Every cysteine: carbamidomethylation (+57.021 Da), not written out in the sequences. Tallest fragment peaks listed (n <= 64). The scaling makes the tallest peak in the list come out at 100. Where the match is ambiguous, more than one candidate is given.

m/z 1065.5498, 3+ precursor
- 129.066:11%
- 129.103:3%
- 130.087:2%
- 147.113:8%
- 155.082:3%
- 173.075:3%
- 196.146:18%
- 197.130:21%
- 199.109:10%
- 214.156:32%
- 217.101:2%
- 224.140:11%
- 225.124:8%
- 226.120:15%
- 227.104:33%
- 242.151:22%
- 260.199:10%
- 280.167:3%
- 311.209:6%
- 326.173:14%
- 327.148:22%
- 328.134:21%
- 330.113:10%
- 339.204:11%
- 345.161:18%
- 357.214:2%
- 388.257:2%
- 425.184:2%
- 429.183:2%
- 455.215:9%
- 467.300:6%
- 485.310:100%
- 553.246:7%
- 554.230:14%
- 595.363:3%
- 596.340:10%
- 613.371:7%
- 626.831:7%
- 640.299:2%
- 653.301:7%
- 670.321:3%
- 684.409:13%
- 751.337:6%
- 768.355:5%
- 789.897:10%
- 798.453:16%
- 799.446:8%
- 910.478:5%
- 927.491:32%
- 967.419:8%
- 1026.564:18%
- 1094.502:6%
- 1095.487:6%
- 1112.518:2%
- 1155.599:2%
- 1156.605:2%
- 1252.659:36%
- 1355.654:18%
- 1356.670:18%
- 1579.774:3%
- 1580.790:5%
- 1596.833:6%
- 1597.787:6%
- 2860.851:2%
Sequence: QFKTQQYYNVLKQICPEVENAQPGALK
Match confidence: probable, 90%
Modified residues: only the fixed ones
Chemical formula: C143H224N38O43S
Cleavages seen: 11 of 26
Protein: Medium-chain acyl-CoA ligase ACSF2, mitochondrial (ACSF2, Q96CM8)
Organism: Homo sapiens
Observed mass: 3193.628 Da
What each peak is: y1-H2O (129.103), y1-NH3 (130.087), y1 (147.113), int(PGA) (226.120), int(GAL) (242.151), y2 (260.199), int(PEV) (326.173), int(PGAL) (339.204), y4 (388.257), int(PEVE) (455.215), y5 (485.310), y6-NH3 (596.340), y6 (613.371), y12(2+) (626.831), int(PEVENA) (640.299), y7 (684.409), y8 (798.453), y9-NH3 (910.478), y9 (927.491), y10 (1026.564), y11 (1155.599), y11 iso1 (1156.605), y12 (1252.659)

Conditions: The biological source of the sample is Homo sapiens. Proteolysis was carried out with trypsin. Fragmentation type: HCD.